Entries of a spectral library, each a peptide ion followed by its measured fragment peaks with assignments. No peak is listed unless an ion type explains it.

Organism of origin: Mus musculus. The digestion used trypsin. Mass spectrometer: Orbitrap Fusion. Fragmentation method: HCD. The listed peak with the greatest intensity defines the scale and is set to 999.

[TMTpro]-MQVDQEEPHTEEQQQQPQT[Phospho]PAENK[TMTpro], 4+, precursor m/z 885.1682
169.0967 155 internal-PA
226.1185 162 internal-QP
407.1335 316 internal-PQT[Phospho]
431.7518 392 y5 2+
451.3207 321 y1
473.2690 523 y6-H3PO4 2+
565.3625 637 y2
585.8262 216 y8-H3PO4 2+
634.8127 461 y8 2+
663.3842 249 b3
694.4061 585 y3
699.8398 222 b9 2+
750.3608 191 b10 2+
765.4445 165 y4
778.4120 374 b4
862.4944 999 y5
879.4039 230 b12 2+
943.4340 355 b13 2+
945.5321 297 y6-H3PO4
1007.4609 172 b14 2+
1007.9628 322 b14 2+ iso1
1035.5077 242 b6
1071.4924 321 b15 2+
1127.0013 169 b16-NH3 2+
1135.5232 358 b16 2+
1136.0204 552 b16 2+ iso1
1164.5546 630 b7
Conf.: 99%